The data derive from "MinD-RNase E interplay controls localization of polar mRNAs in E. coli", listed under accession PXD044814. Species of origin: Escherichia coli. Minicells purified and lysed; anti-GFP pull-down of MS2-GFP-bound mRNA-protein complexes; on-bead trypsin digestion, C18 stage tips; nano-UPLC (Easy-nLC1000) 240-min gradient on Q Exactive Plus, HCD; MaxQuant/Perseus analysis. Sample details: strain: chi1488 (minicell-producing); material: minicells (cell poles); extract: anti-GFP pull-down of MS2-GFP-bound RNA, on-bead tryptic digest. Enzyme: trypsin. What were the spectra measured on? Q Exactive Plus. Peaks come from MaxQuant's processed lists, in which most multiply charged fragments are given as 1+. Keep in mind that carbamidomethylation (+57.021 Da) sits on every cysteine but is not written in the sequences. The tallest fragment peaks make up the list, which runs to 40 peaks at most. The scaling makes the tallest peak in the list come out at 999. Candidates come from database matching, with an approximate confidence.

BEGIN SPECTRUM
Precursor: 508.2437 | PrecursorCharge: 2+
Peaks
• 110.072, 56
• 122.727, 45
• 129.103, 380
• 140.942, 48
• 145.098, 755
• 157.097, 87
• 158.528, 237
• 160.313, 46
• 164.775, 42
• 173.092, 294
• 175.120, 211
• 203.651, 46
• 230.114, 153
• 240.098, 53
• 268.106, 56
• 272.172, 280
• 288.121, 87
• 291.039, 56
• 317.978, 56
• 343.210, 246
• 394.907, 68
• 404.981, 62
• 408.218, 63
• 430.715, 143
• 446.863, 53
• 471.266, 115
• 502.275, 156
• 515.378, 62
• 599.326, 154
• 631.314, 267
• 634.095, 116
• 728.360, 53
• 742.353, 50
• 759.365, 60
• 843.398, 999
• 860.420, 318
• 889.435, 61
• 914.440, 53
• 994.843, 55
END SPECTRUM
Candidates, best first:
#1 TADEQQAPR (very strong, 99%)
PTMs: none
Molecular formula: C40H66N14O17
Theoretical neutral mass: 1014.4730 Da
Error: -0.2 ppm
Explained intensity: 53%
Source protein: Ribonuclease E (rne, P21513)
Protein positions: 668-676
Species: Escherichia coli
Residues whose order the peaks leave open: none
Peak annotations: a2 at 145.098, b2 at 173.092, y1 at 175.120, y2 at 272.172, b3 at 288.121, y3 at 343.210, y4 at 471.266, y5 at 599.326, y6 at 728.360, y7 at 843.398, y8 at 914.440